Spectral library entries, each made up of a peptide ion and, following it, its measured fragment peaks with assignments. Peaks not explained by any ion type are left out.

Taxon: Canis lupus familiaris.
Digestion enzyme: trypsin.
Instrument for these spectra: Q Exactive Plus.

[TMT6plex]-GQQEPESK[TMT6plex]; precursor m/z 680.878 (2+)
	230.170/100.0 <cleaved tag>
	287.191/16.4 <b1>
	376.275/19.9 <y1>
	387.256/13.5 <a2>
	415.248/33.9 <b2>
	463.309/28.8 <y2>
	515.313/19.7 <a3>
	543.309/32.1 <b3>
	644.359/28.5 <a4>
	672.354/72.7 <b4>
	689.402/96.6 <y4>
	946.499/13.2 <y6>
	985.470/11.9 <b7>
P(correct): 0.99

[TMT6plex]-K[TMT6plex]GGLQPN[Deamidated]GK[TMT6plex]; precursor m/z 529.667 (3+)
	101.071/11.9 <immonium Q>
	213.087/3.2 <int. PN[Deamidated]>
	230.170/75.6 <cleaved tag>
	294.219/4.3 <b1^2>
	322.730/4.6 <b2^2>
	323.193/16.0 <y4^2>
	351.239/24.9 <b3^2>
	376.276/20.2 <y1>
	407.781/29.0 <b4^2>
	433.297/100.0 <y2>
	471.811/66.7 <b5^2>
	523.659/4.4 <precursor-H2O^3>
	523.990/15.7 <precursor-NH3^3>
	531.301/2.7 <y3-NH3>
	548.327/46.3 <y3>
	559.431/2.9 <a1>
	569.344/4.9 <b7-NH3^2>
	577.850/22.0 <b7^2>
	587.429/5.9 <b1>
	627.368/4.7 <y4-H2O>
	644.456/3.0 <b2>
	645.377/53.2 <y4>
	701.472/10.6 <b3>
	756.412/4.2 <y5-NH3>
	814.556/10.0 <b4>
	914.622/6.3 <a5>
	942.611/14.9 <b5>
	1000.570/4.9 <y8>
P(correct): 0.99

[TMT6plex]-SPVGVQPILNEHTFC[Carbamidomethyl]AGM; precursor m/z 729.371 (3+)
	101.071/22.3 <immonium Q>
	102.055/3.8 <immonium E>
	104.053/10.5 <immonium M>
	110.072/26.9 <immonium H>
	120.081/15.6 <immonium F>
	133.043/6.2 <immonium C(cam)>
	150.058/31.0 <y1>
	157.097/4.8 <int. VG>
	169.133/2.4 <int. PV-CO>
	183.149/25.6 <int. PI-CO>
	197.129/1.9 <int. PV>
	204.080/5.1 <int. C[Carbamidomethyl]A-CO>
	207.080/16.7 <y2>
	211.144/10.5 <int. PI>
	221.103/5.4 <int. HT-H2O>
	228.134/4.4 <int. VQ>
	230.170/22.8 <cleaved tag>
	232.075/4.5 <int. C[Carbamidomethyl]A>
	239.114/7.1 <int. HT>
	249.098/2.3 <int. EH-H2O>
	254.149/2.5 <int. PVG>
	267.109/4.3 <int. EH>
	289.097/2.3 <int. C[Carbamidomethyl]AG>
	289.207/6.4 <a1>
	317.202/32.5 <b1>
	324.228/2.4 <int. PIL>
	357.178/2.1 <int. LNE>
	363.140/2.6 <int. NEH-H2O>
	381.151/3.7 <int. NEH>
	414.253/2.2 <b2>
	438.269/2.6 <int. VQPI>
	482.198/2.8 <int. NEHT>
	485.328/9.0 <a3>
	494.234/2.5 <int. LNEH>
	513.324/17.7 <b3>
	542.349/2.9 <a4>
	567.311/3.2 <int. PILNE>
	570.345/100.0 <b4>
	641.418/18.1 <a5>
	669.413/38.3 <b5>
	704.374/4.3 <int. PILNEH>
	750.919/2.0 <b12^2>
	769.480/4.5 <a6>
	792.444/2.5 <b13-H2O^2>
	797.472/32.8 <b6>
	801.447/2.2 <b13^2>
	823.322/3.7 <y7>
	1007.617/3.0 <b8>
	1066.412/1.8 <y9>
	1179.490/3.0 <y10>
	1389.628/3.9 <y12>
P(correct): 0.99